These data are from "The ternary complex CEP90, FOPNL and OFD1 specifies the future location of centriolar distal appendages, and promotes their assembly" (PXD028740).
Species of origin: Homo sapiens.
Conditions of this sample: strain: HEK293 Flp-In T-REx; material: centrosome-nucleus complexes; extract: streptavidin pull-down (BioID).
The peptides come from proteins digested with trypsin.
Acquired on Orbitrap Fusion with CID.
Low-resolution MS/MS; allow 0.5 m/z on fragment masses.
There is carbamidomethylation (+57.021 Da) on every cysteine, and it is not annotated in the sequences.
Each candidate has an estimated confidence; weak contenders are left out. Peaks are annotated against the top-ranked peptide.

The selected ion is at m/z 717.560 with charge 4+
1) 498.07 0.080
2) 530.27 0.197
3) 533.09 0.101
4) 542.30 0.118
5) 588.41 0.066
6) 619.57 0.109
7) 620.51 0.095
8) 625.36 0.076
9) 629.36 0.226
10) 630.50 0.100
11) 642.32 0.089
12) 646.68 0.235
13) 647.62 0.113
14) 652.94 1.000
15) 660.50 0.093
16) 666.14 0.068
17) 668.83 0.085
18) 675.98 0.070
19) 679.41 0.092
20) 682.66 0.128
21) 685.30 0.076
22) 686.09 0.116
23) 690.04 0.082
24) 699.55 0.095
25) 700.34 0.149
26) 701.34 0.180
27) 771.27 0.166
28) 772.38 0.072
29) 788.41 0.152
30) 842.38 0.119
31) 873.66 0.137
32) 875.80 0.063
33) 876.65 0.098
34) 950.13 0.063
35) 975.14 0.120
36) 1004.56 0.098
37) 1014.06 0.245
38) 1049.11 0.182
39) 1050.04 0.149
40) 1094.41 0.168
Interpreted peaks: y5 (542.30); y6 (629.36); y6 isotope (630.50); y7 (700.34); b6 (701.34); y8 or b7-NH3 (771.27); b7 (788.41); y9 (842.38); b9 or b18-H2O^2 (1004.56); b19^2 (1049.11)
Possible peptides:
1. AEKQEDSESSEEESDSEEAAASPAQVK, probability 90%
PTMs: none
Explained intensity: 26%
Backbone bonds with an ion: 7 of 26
Order taken from the database: A1-D6, E8-E18, P23-K27